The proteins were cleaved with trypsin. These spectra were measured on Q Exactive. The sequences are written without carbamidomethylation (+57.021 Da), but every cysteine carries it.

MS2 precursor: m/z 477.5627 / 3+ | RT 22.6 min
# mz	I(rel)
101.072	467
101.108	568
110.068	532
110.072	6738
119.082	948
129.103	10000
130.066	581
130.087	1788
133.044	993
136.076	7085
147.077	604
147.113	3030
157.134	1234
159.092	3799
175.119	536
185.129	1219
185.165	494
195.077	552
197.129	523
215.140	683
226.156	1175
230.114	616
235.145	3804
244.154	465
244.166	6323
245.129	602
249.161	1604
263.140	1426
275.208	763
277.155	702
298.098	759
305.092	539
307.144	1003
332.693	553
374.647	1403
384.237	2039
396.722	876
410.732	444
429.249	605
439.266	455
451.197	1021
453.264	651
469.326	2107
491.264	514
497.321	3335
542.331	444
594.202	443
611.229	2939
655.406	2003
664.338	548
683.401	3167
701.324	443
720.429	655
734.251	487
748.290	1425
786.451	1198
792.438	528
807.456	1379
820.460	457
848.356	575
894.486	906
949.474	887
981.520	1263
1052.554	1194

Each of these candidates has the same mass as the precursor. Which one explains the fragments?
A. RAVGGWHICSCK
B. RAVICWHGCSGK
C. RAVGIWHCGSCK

C - RAVGIWHCGSCK.

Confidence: 99%
Peak identities:
101.108  Imm-K
110.072  Imm-H
129.103  y1-H2O
130.087  y1-NH3
133.044  Imm-C(cam)
147.113  y1
159.092  Imm-W
249.161  b5^2
305.092  int(CGS)
307.144  y2
374.647  y6^2
384.237  b4
410.732  b7^2
451.197  y4
469.326  a5
497.321  b5
594.202  y5-NH3
611.229  y5
655.406  a6
683.401  b6
748.290  y6
820.460  b7